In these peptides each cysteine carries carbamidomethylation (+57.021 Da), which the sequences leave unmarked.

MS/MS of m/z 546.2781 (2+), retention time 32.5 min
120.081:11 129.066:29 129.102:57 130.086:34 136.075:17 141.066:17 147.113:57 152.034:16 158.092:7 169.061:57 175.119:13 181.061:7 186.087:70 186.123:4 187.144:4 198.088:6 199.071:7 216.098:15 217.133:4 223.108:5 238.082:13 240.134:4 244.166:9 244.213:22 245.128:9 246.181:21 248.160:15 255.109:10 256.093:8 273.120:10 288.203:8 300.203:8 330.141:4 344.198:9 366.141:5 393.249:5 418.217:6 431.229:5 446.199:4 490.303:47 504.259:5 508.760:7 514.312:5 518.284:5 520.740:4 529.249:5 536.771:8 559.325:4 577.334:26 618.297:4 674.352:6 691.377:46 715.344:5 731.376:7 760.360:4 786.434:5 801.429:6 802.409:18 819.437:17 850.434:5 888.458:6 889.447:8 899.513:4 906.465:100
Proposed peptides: {"GQSQNSPFVK": 0.99}
Modifications: none; Molecular formula: C47H74N14O16; Intensity explained: 71%; Bond coverage: 8 of 9; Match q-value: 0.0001; Source protein: Uncharacterized protein (EHI_135800, C4M969); Residues: 84-93; Species: Entamoeba histolytica; Measured neutral mass: 1090.542 Da; Stretches of unproven order: G1-Q2
Fragment annotation:
147.113  y1
246.181  y2
393.249  y3
490.303  y4
577.334  y5
691.377  y6
819.437  y7
906.465  y8
186.087  b2
273.120  b3
129.102  y1-18
130.086  y1-17
559.325  y5-18
674.352  y6-17
801.429  y7-18
802.409  y7-17
888.458  y8-18
889.447  y8-17
508.760  y9-18^2
169.061  b2-17
255.109  b3-18
256.093  b3-17
158.092  a2
198.088  internal QS-18
216.098  internal QS
217.133  internal PF-28
245.128  internal PF
330.141  internal SQN
344.198  internal PFV
431.229  internal SPFV
120.081  immonium F

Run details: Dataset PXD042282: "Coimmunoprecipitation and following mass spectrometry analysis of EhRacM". Material from Entamoeba histolytica HM-1:IMSS was analysed. Experimental condition: strain: HM-1:IMSS; material: trophozoites; genotype: HA-EhRacM overexpression; treatment: DSP crosslinking; medium: BIS medium; extract: anti-HA co-immunoprecipitation eluate. Protease used: trypsin. Source instrument: Orbitrap Fusion Lumos.